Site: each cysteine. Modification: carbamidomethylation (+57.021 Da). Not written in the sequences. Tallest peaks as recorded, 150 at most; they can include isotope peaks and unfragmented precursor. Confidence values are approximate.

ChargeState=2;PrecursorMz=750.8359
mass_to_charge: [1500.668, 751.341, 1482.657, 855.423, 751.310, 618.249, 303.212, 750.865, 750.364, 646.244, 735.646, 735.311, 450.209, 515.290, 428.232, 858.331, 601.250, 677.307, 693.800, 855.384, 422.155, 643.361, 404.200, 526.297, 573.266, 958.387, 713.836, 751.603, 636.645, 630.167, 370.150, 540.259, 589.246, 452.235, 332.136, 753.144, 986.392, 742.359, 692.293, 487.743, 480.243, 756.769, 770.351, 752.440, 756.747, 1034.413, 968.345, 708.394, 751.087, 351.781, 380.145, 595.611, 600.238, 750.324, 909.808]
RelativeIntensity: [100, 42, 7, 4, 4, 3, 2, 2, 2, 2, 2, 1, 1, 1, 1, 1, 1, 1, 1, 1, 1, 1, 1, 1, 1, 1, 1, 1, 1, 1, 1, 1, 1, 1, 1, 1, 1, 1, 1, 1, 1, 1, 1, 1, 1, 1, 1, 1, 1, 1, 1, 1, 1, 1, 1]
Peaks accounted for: 1500.668 -> precursor; 855.423 -> y7; 618.249 -> a5; 303.212 -> y2; 646.244 -> b5; 515.290 -> y4; 858.331 -> b7; 677.307 -> y11-H2O++; 422.155 -> b3; 643.361 -> y5; 958.387 -> a8; 540.259 -> y9++; 986.392 -> b8; 487.743 -> y8-H2O++
Candidate: EEYSHPDQPDKR 0.90
Modified residues: none
Molecular formula: C63H93N19O24
Precursor error: -4.6 ppm
Organism: Akkermansia muciniphila
Measured neutral mass: 1499.657 Da

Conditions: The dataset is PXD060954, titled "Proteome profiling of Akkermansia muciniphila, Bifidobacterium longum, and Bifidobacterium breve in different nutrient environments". The sample comes from Akkermansia muciniphila ATCC BAA-835. Sample details: strain: ATCC BAA-835; treatment: monoculture; medium: BHI base medium; material: cell pellet; time: 24 h. Digestion was done with trypsin. Instrument of acquisition: timsTOF Pro.